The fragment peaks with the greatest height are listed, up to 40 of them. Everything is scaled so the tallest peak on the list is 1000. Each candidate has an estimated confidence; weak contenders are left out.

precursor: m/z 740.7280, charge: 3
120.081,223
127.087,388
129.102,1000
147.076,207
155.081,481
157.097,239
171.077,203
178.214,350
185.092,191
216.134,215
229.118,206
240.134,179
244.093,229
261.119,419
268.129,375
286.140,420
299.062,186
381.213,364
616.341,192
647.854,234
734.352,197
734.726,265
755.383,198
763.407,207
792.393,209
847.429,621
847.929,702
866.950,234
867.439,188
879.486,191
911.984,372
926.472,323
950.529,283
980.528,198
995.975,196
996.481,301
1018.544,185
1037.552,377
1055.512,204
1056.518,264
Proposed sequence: SPTIKPSPAASKEYFQKVNQ (prob. 99%)
Modified residues: none
Theoretical neutral mass: 2219.1586 Da
Bond coverage: 14 of 19
Protein: Thioredoxin-dependent peroxide reductase, mitochondrial (PRDX3, P30048)
Position in protein: 237-256
Order not fixed by the main ion series: S1-P2, I4-K5, P6-S7, P8-A9, K17-V18
Peak assignments:
147.08	y1 +Q
261.12	y2 +N
616.34	y5 +QKV
763.41	y6 +F
926.47	y7 +Y
1055.51	y8 +E
755.38	y13++
847.43	y15++ +PS
1018.54	y18++ +TIK
185.09	b2 +SP
286.14	b3 +T
879.49	b9
950.53	b10 +A
1037.55	b11 +S
647.85	b13++ +KE
866.95	b16++ +YFQ
980.53	b18++ +KV
244.09	y2-NH3
268.13	b3-H2O
381.21	b4-H2O
157.10	a2
734.73	precursor-H2O+++
216.13	int. SK
240.13	int. PAA
120.08	Imm-F
847.93	y15++ isotope
1056.52	y8 isotope

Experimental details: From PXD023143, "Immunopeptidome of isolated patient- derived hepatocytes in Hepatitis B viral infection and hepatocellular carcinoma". The analysed material came from Homo sapiens. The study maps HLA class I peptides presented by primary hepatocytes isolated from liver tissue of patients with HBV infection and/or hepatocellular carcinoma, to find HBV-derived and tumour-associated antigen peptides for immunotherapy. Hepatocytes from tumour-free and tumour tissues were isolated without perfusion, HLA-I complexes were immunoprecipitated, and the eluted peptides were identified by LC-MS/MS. Conditions of this sample: extract: HLA-I bound peptides (immunoprecipitation). No protease was added before measurement. Spectra were acquired by HCD fragmentation; the instrument was Orbitrap Fusion Lumos.